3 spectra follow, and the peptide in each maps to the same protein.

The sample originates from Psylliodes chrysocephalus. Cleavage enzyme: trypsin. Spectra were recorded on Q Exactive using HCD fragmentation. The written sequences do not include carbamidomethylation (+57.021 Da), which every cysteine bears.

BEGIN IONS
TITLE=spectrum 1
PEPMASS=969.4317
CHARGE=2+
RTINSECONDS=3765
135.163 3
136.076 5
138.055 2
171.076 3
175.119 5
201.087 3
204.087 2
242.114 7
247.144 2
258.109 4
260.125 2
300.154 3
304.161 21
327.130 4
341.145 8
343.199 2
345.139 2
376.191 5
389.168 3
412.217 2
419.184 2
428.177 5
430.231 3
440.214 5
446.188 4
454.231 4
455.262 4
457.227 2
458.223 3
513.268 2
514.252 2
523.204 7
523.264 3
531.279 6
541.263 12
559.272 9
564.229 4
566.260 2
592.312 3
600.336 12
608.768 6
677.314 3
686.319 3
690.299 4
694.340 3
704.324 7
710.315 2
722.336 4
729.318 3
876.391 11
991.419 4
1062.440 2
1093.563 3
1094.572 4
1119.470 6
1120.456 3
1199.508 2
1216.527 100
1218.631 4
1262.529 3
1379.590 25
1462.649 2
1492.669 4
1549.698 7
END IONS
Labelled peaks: 175.12: y1 +R | 304.16: y2 +E | 419.18: y3 +D | 566.26: y4 +F | 729.32: y5 +Y | 876.39: y6 +F | 991.42: y7 +D | 1062.44: y8 +A | 1119.47: y9 +G | 1216.53: y10 +P | 608.77: y10^2 | 1379.59: y11 +Y | 690.30: y11^2 | 1492.67: y12 +L | 1549.70: y13 +G | 260.13: b3 +TSA | 389.17: b4 +E | 446.19: b5 +G | 559.27: b6 +L | 722.34: b7 +Y | 1199.51: y10-NH3 | 171.08: b2-H2O | 242.11: b3-H2O | 428.18: b5-H2O | 541.26: b6-H2O | 704.32: b7-H2O | 531.28: a6 | 694.34: a7 | 201.09: internal AE | 258.11: internal AEG | 300.15: internal EGL | 341.15: internal PGAD | 345.14: internal SAEG | 136.08: immonium Y
Putative peptide: TSAEGLYPGADFYFDER
Reliability: 0.99
Competing matches: none

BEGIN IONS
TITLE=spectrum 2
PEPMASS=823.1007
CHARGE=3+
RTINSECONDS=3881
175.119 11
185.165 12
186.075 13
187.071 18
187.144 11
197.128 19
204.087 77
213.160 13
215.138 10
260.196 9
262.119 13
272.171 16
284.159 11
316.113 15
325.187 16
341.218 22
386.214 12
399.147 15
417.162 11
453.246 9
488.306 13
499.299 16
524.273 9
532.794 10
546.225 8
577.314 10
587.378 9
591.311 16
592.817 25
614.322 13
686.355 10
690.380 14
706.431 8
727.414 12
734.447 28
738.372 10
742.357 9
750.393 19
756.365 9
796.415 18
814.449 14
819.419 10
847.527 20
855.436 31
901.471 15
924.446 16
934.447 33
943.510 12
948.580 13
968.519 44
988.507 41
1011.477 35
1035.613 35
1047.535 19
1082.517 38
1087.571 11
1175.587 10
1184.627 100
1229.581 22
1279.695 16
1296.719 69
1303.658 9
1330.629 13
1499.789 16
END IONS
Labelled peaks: 175.12: y1 +R | 591.31: y5 | 690.38: y6 +V | 819.42: y7 +E | 934.45: y8 +D | 1047.54: y9 +L | 524.27: y9^2 | 1175.59: y10 +Q | 1303.66: y11 +Q | 1499.79: y13 +PV | 750.39: y13^2 | 756.37: b6 | 855.44: b7 +V | 968.52: b8 +I | 738.37: b6-H2O | 325.19: internal PVQ | 453.25: internal PVQQ
Putative peptide: ILHYNDVIPVQQLDEVSSEIR
Reliability: 0.99
Competing matches: none

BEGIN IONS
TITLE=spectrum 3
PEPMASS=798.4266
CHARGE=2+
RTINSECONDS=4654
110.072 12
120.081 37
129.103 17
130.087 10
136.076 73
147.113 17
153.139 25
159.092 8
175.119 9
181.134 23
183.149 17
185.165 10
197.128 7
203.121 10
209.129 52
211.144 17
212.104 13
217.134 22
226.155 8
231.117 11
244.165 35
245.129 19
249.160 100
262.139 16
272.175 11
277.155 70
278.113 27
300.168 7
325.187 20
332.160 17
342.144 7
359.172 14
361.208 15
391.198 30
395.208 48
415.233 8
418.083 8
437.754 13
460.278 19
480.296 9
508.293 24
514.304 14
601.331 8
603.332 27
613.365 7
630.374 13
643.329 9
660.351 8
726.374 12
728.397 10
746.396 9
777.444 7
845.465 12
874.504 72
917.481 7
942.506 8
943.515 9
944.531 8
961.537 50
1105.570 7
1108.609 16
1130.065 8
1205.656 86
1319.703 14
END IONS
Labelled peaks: 147.11: y1 +K | 262.14: y2 +D | 361.21: y3 +V | 460.28: y4 +V | 777.44: y7 +FGL | 874.50: y8 +P | 437.75: y8^2 | 961.54: y9 +S | 1108.61: y10 +F | 1205.66: y11 +P | 603.33: y11^2 | 1319.70: y12 +N | 660.35: y12^2 | 277.16: b2 +LY | 391.20: b3 +N | 129.10: y1-H2O | 130.09: y1-NH3 | 943.52: y9-H2O | 249.16: a2 | 212.10: internal NP | 217.13: internal PF-CO | 245.13: internal PF | 278.11: internal YN | 332.16: internal PFS | 359.17: internal NPF | 415.23: internal PFGL | 514.30: internal PFGLV | 120.08: immonium F | 136.08: immonium Y
Putative peptide: LYNPFSPFGLVVDK
Reliability: 0.99
Competing matches: none

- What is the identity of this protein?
  Carboxylic ester hydrolase (PSYICH_LOCUS2120, A0A9P0CIA8).

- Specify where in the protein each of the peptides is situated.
  LYNPFSPFGLVVDK (289-302), TSAEGLYPGADFYFDER (332-348), ILHYNDVIPVQQLDEVSSEIR (363-383).

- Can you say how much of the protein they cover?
  52 out of 555 residues (9%).